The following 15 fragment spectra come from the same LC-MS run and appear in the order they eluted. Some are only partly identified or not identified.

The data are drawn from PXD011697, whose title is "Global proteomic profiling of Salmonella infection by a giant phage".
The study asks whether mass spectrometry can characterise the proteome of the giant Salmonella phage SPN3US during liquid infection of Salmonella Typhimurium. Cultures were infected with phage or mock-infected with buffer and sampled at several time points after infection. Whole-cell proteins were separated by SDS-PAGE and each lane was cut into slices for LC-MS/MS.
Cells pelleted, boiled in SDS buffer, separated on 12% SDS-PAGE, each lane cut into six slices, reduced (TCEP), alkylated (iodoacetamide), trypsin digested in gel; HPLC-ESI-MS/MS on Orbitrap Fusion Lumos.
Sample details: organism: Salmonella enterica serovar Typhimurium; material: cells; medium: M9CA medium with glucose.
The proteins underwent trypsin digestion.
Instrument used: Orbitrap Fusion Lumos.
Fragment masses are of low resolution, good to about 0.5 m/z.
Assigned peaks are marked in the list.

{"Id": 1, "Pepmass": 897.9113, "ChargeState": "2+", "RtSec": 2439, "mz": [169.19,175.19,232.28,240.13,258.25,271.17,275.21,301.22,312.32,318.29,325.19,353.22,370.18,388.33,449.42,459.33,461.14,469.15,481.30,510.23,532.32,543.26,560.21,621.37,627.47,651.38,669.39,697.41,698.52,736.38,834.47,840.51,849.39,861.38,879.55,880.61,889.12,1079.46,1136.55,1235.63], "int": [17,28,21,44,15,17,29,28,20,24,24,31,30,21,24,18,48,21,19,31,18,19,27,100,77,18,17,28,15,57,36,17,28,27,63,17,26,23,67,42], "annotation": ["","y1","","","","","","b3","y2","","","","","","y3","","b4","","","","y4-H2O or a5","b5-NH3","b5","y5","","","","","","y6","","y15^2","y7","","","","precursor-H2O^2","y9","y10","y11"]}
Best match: DGQC(cam)VVGTELN(deam)ATHHR
Match probability: 0.99
Also possible: -

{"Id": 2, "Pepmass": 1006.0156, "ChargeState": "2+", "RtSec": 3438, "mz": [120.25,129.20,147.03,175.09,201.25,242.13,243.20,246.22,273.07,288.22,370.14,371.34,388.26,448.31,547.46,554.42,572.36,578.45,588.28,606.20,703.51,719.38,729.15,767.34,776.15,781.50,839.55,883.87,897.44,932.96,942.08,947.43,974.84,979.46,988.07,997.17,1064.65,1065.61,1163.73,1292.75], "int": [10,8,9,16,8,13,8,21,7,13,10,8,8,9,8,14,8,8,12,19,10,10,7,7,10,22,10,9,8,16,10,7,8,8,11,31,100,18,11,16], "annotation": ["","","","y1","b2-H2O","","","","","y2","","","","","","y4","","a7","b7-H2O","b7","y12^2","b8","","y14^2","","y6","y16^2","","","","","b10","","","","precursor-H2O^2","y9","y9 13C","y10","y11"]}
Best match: FAN(deam)GSGAIEVPADKVHELR
Match probability: 0.95
Also possible: -

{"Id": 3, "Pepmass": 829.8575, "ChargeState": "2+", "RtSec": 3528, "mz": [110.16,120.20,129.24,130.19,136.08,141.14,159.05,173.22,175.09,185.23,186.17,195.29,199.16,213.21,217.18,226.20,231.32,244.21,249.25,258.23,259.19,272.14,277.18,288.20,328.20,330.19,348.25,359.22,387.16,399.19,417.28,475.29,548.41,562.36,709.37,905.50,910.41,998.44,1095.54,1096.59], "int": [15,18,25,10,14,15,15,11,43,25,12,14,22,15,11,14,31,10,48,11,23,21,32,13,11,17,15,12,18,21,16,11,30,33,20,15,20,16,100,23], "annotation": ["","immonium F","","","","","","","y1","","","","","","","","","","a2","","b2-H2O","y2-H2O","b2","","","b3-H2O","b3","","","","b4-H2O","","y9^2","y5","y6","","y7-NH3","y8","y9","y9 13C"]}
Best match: EFASEPAW(diox)FGNTDR
Match probability: 0.90
Also possible: -

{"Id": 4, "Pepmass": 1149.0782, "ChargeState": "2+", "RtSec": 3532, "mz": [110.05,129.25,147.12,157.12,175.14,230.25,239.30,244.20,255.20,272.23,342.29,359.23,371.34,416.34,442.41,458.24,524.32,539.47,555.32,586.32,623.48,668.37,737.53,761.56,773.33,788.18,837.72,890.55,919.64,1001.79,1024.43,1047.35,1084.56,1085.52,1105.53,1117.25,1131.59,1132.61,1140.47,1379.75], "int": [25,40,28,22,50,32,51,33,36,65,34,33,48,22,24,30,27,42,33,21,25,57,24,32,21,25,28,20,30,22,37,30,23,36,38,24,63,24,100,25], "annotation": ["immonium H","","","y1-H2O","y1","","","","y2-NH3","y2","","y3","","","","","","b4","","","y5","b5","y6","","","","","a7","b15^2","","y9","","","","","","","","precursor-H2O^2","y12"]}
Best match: (+26)-VRQEEHIELIASENYTSPR
Match probability: 0.25
Also possible: -

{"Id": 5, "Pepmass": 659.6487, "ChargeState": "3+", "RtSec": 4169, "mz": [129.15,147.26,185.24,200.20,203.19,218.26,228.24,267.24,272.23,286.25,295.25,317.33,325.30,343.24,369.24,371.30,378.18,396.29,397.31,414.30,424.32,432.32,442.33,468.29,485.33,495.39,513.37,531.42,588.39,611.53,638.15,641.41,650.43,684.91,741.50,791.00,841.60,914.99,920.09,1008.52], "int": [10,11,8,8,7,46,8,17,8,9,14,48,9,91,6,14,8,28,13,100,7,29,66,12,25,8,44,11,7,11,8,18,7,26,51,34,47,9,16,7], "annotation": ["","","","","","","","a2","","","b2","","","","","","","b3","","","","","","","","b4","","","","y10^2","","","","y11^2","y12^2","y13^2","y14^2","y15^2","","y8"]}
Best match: M(ox)FTVIFGRPGC(cam)PYC(cam)VR as its M+1 isotope
Match probability: 0.95
Also possible: -

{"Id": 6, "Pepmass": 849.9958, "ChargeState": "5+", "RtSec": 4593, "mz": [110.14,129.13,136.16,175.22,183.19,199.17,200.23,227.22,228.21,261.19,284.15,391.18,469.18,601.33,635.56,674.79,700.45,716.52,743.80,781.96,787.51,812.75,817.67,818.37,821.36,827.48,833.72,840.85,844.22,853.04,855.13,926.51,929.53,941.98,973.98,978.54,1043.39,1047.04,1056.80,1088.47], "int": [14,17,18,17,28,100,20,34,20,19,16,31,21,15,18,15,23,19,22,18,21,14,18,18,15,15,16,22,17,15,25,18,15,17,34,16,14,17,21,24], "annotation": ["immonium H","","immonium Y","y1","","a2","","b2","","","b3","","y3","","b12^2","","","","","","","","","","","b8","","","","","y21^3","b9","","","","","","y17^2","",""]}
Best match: IIGATAHYVNDNLDEGPIIM(ox)QDVIHVDHTYTAEDM(diox)MR
Match probability: 0.20
Also possible: IIGATAHYVNDNLDEGPIIM(ox)QDVIHVDHTYTAEDMM(diox)R [0.15]

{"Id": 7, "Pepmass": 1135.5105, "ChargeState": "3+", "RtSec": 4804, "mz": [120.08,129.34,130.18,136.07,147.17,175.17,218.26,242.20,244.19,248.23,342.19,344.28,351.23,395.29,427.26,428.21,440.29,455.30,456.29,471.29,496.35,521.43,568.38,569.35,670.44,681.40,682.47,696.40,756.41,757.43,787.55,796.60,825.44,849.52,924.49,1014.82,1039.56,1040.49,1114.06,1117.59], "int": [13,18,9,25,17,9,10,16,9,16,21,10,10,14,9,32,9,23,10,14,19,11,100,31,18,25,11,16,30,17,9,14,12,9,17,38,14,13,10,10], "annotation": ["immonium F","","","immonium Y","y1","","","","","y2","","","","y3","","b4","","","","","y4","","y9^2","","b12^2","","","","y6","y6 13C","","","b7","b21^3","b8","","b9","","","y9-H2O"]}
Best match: RGVDFSYVDGNEYVFM(ox)DKEDYTPYTFTK as its M+2 isotope
Match probability: 0.90
Also possible: -

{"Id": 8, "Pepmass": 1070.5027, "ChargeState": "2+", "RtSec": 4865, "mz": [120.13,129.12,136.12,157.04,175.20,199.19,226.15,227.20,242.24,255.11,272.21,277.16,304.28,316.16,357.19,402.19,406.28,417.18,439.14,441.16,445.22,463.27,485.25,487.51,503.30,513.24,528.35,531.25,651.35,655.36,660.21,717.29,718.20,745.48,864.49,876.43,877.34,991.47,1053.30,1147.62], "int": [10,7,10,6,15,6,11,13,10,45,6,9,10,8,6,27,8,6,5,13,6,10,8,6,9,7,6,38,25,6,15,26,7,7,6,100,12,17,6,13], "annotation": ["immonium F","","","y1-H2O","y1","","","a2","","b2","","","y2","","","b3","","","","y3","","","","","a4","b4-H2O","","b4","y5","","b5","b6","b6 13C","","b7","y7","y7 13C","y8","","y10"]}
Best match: (+26)-LDFEEGFEGVDPQPLHER
Match probability: 0.90
Also possible: -

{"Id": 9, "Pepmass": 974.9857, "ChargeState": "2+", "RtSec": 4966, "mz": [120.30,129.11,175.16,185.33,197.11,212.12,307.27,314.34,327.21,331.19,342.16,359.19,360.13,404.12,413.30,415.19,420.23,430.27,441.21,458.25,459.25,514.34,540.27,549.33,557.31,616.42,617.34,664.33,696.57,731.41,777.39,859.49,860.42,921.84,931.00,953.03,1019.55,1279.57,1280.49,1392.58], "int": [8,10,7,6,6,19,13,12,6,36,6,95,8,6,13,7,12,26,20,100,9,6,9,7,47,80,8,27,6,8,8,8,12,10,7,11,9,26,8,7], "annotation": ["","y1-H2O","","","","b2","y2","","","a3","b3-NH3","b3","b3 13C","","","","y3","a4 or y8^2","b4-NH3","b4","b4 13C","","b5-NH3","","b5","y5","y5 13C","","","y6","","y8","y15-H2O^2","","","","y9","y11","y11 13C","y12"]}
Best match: (+26)-QGFVVLPYC(cam)GADPVLC(cam)K
Match probability: 0.90
Also possible: -

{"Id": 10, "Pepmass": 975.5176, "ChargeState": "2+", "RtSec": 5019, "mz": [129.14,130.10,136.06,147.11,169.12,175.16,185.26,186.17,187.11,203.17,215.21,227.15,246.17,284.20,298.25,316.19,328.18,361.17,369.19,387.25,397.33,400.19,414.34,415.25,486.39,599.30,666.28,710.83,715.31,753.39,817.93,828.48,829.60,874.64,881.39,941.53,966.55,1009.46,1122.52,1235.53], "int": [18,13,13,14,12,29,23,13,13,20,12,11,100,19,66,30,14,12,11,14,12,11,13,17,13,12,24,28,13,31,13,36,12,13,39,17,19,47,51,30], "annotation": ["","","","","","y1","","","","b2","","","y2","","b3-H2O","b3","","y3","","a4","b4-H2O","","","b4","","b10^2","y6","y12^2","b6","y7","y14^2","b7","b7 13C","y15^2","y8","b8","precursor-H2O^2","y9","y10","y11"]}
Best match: TTLVDK(cam)LLQQSGTFDAR
Match probability: 0.75
Also possible: -

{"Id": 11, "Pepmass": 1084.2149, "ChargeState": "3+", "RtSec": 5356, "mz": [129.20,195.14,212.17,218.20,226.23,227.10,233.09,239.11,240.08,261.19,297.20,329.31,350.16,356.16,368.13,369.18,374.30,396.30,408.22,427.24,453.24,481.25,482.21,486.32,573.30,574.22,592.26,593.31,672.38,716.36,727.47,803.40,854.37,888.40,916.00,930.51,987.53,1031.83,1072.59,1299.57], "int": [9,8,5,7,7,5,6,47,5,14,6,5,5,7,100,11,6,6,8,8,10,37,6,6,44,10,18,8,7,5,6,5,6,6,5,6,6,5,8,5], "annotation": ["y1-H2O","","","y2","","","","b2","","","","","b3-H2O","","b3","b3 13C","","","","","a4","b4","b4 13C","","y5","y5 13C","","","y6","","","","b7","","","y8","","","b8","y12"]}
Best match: THEIPYIW(diox)PQAVEQQVAGLKEEVPEEAK
Match probability: 0.40
Also possible: -

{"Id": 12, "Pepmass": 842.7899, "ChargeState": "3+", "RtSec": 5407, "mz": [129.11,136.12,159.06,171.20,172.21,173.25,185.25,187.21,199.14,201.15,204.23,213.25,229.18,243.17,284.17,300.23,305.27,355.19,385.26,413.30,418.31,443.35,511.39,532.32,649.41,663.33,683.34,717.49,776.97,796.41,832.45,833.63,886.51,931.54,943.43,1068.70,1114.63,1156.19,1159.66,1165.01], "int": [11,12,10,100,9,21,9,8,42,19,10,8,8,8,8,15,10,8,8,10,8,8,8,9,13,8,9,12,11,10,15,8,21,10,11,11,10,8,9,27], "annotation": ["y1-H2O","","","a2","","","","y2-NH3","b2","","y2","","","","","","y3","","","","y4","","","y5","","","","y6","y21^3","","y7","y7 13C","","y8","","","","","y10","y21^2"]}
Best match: VVSGGTENHLFLLDLVDK(cam)NLTGK
Match probability: 0.40
Also possible: -

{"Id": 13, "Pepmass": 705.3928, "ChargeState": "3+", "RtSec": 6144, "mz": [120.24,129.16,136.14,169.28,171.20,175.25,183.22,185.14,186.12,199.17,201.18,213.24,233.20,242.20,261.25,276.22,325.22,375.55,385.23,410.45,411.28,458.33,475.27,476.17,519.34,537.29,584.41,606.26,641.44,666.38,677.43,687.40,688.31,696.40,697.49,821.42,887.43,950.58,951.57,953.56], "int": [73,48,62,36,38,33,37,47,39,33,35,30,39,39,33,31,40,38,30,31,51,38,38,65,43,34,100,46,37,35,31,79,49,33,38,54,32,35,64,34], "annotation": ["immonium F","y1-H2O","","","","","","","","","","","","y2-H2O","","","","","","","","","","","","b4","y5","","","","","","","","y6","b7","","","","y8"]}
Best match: (ac)-LFSM(ox)VNAQVLQQLPVQIK
Match probability: 0.30
Also possible: -

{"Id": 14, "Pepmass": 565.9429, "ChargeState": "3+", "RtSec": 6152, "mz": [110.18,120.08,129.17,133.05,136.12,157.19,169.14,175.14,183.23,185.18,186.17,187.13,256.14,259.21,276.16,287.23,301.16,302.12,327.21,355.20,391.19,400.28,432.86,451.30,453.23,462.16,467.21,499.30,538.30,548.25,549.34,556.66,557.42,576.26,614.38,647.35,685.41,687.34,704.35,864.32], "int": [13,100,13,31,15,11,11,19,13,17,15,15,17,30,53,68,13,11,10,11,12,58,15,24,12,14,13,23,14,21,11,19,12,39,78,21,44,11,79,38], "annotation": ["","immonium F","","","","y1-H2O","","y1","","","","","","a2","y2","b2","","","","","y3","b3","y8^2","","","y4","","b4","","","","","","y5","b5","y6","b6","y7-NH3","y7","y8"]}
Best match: (+26)-LFIVDAFC(cam)GANADTR
Match probability: 0.90
Also possible: -

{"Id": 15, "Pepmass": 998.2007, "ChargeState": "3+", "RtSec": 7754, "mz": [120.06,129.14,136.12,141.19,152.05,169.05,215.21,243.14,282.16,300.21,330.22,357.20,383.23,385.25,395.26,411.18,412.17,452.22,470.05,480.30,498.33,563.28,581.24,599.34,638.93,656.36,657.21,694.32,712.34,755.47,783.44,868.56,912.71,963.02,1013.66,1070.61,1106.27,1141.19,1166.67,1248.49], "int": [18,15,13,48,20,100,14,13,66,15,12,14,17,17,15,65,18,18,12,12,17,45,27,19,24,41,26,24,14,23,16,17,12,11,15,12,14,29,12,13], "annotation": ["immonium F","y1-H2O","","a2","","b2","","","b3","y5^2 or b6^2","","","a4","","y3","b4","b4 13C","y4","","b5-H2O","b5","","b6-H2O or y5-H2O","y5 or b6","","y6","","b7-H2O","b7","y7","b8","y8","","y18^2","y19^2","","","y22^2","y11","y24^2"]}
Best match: (+26)-AALESTLAAITESLKEGDAVQLVGFGTFK
Match probability: 0.90
Also possible: -